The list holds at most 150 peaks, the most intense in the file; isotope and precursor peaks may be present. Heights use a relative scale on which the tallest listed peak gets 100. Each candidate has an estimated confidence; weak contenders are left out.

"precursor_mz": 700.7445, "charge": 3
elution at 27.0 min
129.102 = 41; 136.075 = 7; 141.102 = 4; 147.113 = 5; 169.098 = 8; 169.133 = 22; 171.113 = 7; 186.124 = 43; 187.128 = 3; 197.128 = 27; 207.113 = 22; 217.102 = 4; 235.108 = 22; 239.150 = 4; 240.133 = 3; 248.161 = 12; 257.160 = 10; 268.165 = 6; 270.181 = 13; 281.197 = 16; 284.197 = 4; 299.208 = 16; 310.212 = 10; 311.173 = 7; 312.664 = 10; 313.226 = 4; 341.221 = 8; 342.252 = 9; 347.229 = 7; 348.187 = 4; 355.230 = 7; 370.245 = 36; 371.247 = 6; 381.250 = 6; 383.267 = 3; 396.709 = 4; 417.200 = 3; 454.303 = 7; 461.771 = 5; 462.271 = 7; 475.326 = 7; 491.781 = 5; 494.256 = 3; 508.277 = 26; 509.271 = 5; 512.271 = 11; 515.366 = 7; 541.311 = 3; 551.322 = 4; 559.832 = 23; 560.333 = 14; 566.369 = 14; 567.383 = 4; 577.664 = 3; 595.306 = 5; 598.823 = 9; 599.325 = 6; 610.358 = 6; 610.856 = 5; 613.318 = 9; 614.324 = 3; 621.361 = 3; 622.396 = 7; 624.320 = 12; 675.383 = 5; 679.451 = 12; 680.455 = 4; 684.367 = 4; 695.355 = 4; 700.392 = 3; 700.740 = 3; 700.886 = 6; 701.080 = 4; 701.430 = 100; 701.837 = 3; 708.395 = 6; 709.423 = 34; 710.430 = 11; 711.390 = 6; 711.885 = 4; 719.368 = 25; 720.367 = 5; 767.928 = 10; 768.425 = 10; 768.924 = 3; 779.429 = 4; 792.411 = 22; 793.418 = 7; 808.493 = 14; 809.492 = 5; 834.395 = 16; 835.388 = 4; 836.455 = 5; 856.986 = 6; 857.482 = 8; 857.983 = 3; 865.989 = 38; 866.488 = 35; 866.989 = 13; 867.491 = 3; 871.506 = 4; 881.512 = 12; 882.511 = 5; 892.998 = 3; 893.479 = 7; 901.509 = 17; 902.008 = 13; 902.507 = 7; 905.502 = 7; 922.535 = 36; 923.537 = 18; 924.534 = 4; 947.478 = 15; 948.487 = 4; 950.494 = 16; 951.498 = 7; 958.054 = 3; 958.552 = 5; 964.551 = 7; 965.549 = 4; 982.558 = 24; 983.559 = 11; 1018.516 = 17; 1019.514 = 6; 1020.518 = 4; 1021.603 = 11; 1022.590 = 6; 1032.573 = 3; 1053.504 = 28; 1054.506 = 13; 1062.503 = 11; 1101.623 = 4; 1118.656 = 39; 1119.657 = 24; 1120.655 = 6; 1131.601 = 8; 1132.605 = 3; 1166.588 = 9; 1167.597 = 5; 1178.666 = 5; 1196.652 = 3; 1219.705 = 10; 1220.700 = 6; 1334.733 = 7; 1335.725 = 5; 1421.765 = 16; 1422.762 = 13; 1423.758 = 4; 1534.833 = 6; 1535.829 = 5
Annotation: y1-H2O = 129.102; b3-H2O 2+ = 141.102; y1 = 147.113; b2-NH3 = 169.098; internal-PV-CO = 169.133; b2 = 186.124; b2 13C = 187.128; internal-PV = 197.128; y2 = 248.161; internal-APV = 268.165; b3-H2O = 281.197; b3 = 299.208; internal-PVI = 310.212; internal-PVN = 311.173; internal-KIA = 313.226; a4 = 342.252; y3 = 347.229; b4 = 370.245; b4 13C = 371.247; internal-IAPV = 381.250; internal-ISDT = 417.200; y8 2+ = 461.771; internal-VSFK = 462.271; y4 = 475.326; b10 2+ = 491.781; internal-PVISD = 512.271; y10-NH3 2+ = 551.322; y10 2+ = 559.832; y10 2+ 13C = 560.333; b6 = 566.369; y11 2+ = 610.358; y11 2+ 13C = 610.856; internal-PVISDT = 613.318; internal-PVISDT 13C = 614.324; y5 = 622.396; b7 = 679.451; b7 13C = 680.455; p 3+ = 700.740; p 3+ 13C = 701.080; y6 = 709.423; y6 13C = 710.430; y13 2+ = 711.390; y13 2+ 13C = 711.885; y14 2+ = 767.928; y14 2+ 13C = 768.425; y14 2+ 13C2 = 768.924; y7 = 808.493; y7 13C = 809.492; y16-H2O 2+ = 856.986; y16-NH3 2+ = 857.482; y16-NH3 2+ 13C = 857.983; y16 2+ = 865.989; y16 2+ 13C = 866.488; y16 2+ 13C2 = 866.989; y16 2+ 13C3 = 867.491; b9 = 881.512; b9 13C = 882.511; y17-NH3 2+ = 892.998; y17 2+ = 901.509; y17 2+ 13C = 902.008; y17 2+ 13C2 = 902.507; y8-NH3 = 905.502; y8 = 922.535; y8 13C = 923.537; y8 13C2 = 924.534; y18 2+ = 958.054; y18 2+ 13C = 958.552; b10-H2O = 964.551; b10-H2O 13C = 965.549; b10 = 982.558; b10 13C = 983.559; y9 = 1021.603; y10-NH3 = 1101.623; y10 = 1118.656; y10 13C = 1119.657; y10 13C2 = 1120.655; y11 = 1219.705; y11 13C = 1220.700; y12 = 1334.733; y12 13C = 1335.725; y13 = 1421.765; y13 13C = 1422.762; y13 13C2 = 1423.758
ID: GKIAPVISDTPVNVSFKVTK
Match probability: 0.99
Mods: none
Chemical formula: C96H162N24O28
Calculated monoisotopic mass: 2099.1990 Da
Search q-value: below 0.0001
From protein: Beta-hexosaminidase Amuc_2136 (Amuc_2136, B2UPR7)
Residues: 66-85
Taxon: Akkermansia muciniphila
Measured neutral mass: 2099.212 Da
Apparently also in the isolation window: AYLCGGGASLPYTK [z=2] - b2 = 235.108; y4 = 508.277; y5 = 621.361; y6 = 708.395; y7 = 779.429; y8 = 836.455; y9 = 893.479; y10 = 950.494; y11 = 1053.504; y12 = 1166.588

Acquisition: Origin (species): Akkermansia muciniphila ATCC BAA-835. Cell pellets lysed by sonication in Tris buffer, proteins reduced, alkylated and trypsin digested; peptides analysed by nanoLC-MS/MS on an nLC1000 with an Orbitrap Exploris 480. Sample conditions: strain: MucT (ATCC BAA-835); material: cells; medium: basal medium; treatment: vehicle control; time: 21 h. The digest was prepared with trypsin. Setup: Orbitrap Exploris 480, HCD.